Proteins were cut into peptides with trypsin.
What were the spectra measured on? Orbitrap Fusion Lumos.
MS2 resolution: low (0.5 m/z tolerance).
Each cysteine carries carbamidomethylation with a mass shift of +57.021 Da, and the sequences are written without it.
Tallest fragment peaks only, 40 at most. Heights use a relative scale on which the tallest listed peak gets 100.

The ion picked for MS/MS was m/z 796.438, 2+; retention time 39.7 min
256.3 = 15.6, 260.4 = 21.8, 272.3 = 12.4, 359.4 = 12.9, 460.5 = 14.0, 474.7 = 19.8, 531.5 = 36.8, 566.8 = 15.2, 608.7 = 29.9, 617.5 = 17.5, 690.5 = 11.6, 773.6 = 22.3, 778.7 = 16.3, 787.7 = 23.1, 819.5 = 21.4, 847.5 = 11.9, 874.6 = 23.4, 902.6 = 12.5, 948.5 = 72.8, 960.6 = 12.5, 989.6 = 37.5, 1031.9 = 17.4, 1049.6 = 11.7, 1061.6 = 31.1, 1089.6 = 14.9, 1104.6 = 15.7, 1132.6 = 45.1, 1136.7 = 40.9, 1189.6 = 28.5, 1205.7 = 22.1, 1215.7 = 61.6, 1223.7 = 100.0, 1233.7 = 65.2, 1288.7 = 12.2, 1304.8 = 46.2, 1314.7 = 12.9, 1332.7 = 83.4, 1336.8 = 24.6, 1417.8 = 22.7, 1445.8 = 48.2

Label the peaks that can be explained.
256.3 is b3; 690.5 is a7; 773.6 is y7; 787.7 is p-H2O(2+); 819.5 is b8; 874.6 is y8; 902.6 is b9-H2O; 989.6 is y9; 1136.7 is y10; 1205.7 is y11-H2O; 1223.7 is y11; 1336.8 is y12; 1417.8 is b14

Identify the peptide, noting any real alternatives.
AALLSFDTTLIEAAR
Estimated confidence: 0.99

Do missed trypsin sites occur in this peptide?
No site was missed.

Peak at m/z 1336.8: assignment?
Peak m/z 1336.8 -> y12: the last 12 residues (LSFDTTLIEAAR), charge 1+.

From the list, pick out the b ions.
b3, b8 and b14.